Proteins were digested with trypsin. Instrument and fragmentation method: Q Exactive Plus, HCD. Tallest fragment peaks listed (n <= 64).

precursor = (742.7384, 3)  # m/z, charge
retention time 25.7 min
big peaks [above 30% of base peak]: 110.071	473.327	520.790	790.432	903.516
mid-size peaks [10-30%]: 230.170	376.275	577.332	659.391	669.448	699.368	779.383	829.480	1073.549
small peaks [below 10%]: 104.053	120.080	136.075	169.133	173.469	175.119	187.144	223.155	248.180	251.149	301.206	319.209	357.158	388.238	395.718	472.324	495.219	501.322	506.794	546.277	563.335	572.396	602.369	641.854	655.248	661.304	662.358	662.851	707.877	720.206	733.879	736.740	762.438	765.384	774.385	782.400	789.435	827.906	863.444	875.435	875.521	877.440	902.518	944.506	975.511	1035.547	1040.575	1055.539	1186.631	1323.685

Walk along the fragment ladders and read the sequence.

At charge 3+, a precursor m/z of 742.7384 gives a neutral mass of 2225.193 Da.

y series (read from the C-terminus; start 19.018, water plus a proton):
y1 376.275: +357.257 = K(+229.16)
y2 473.327: +97.052 = P
y3 572.396: +99.069 = V
y4 669.448: +97.052 = P
y5 829.480: +160.032 = C(+57.02)
y6 944.506: +115.026 = D
y7 1073.549: +129.043 = E
y8 1186.631: +113.082 = L/I
y9 1323.685: +137.054 = H
Last y ion to MH+: 902.52 = a gap that this step does not resolve

For the b series, read from the N-terminus and start from a proton (1.007):
b1 301.206: +300.199 = A with the terminal +229.16
b2 388.238: +87.032 = S
b3 501.322: +113.084 = L/I
b4 602.369: +101.047 = T
b5 659.391: +57.022 = G
b6 790.432: +131.041 = M
b7 903.516: +113.084 = L/I
b8 1040.575: +137.059 = H

The sequence assigned to this spectrum is (+229.16)-ASITGMIHLEDC(+57.02)PVPK(+229.16), and its computed mass is 2225.195 Da. The masses do not tell L from I, so that choice is not read from the ladders.

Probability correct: 0.99
Annotated peaks:
473.327,y2
903.516,b7
790.432,b6
110.071,imm. H
520.790,b8(2+)
669.448,y4
699.368,b11(2+)
659.391,b5
829.480,y5
230.170,intact tag
1073.549,y7
779.383,b12(2+)
376.275,y1
577.332,b9(2+)
641.854,b10(2+)
944.506,y6
762.438,a6
1186.631,y8
251.149,int. IH
572.396,y3
875.521,a7
1040.575,b8
877.440,b14(2+)
495.219,int. HLED
223.155,int. IH-CO
501.322,b3
602.369,b4
736.740,precursor-H2O(3+)
827.906,b13(2+)
1055.539,y7-H2O
301.206,b1
863.444,y13(2+)
104.053,imm. M
1323.685,y9
388.238,b2
357.158,int. C(+57.02)PV